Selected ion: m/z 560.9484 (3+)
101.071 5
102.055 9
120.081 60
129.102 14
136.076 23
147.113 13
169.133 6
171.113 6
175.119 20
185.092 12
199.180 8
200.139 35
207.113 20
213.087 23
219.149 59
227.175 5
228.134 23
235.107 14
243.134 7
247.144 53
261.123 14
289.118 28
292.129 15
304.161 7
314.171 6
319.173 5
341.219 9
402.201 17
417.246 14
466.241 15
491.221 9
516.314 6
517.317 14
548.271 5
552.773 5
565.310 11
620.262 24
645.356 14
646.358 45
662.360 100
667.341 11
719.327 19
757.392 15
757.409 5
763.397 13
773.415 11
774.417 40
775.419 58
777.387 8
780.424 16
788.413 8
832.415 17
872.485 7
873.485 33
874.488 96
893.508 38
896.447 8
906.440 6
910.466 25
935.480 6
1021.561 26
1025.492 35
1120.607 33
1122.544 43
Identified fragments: 662.360 is y5, 136.076 is Imm-Y, 207.113 is a2, 175.119 is y1, 757.392 is b7-H2O, 466.241 is y3, 235.107 is b2, 565.310 is y4, 102.055 is Imm-E, 777.387 is y6, 906.440 is y7, 548.271 is b5, 101.071 is Imm-Q
Rank 1: AYIEALNEDPVQYR
Estimated confidence: 99%
Theoretical neutral mass: 1679.8155 Da
Share of listed intensity explained: 19%
Bond coverage: 8 of 13
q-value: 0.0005
Precursor neutral mass: 1679.823 Da
Residues whose order the peaks leave open: A1-Y2, I3-A5, L6-N7, Q12-Y13

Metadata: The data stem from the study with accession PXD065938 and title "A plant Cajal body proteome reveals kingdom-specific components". The biological material was derived from Nicotiana benthamiana. Experimental condition: material: leaf nuclear fractions and isolated Cajal bodies; extract: fluorescence-activated sorted nuclei and particles, crosslink reversed; method: label-free, Orbitrap Exploris 480, top20 HCD; pooled peak list. The peptides come from proteins digested with trypsin. These are deconvoluted peaks, so an ion of higher charge, the precursor included, can appear at its 1+ m/z.